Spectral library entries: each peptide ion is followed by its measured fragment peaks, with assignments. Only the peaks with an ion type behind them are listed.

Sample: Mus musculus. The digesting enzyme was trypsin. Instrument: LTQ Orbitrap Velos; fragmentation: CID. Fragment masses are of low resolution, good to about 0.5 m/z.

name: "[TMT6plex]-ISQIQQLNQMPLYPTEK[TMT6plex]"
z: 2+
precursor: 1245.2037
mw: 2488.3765
peaks:
- [558.33, 95, "b3"]
- [671.43, 134, "b4"]
- [703.38, 879, "y4"]
- [704.38, 328, "y4 isotope"]
- [799.55, 126, "b5"]
- [866.57, 243, "y5"]
- [867.45, 160, "y5 isotope"]
- [927.51, 178, "b6"]
- [928.51, 111, "b6 isotope"]
- [1040.54, 245, "b7"]
- [1041.61, 205, "b7 isotope"]
- [1076.54, 1000, "y7"]
- [1154.54, 154, "b8"]
- [1207.60, 247, "y8"]
- [1208.57, 221, "y8 isotope"]
- [1282.59, 314, "b9"]
- [1413.76, 605, "b10"]
- [1449.63, 192, "y10"]
- [1493.75, 135, "b11-NH3"]
- [1623.79, 97, "b12"]
- [1786.90, 242, "b13"]
ID confidence: near certain

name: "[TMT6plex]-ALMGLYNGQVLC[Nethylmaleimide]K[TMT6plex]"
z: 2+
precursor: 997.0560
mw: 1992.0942
peaks:
- [376.21, 345, "y1"]
- [414.38, 362, "b2"]
- [545.45, 697, "b3"]
- [602.41, 670, "b4"]
- [604.32, 474, "y2"]
- [715.36, 770, "b5"]
- [878.48, 628, "b6"]
- [879.66, 456, "b6 isotope"]
- [1049.45, 471, "b8"]
- [1115.65, 570, "y7"]
- [1177.54, 422, "b9"]
- [1178.60, 371, "b9 isotope"]
- [1278.56, 1000, "y8"]
- [1389.64, 351, "b11"]
- [1448.66, 352, "y10"]
ID confidence: near certain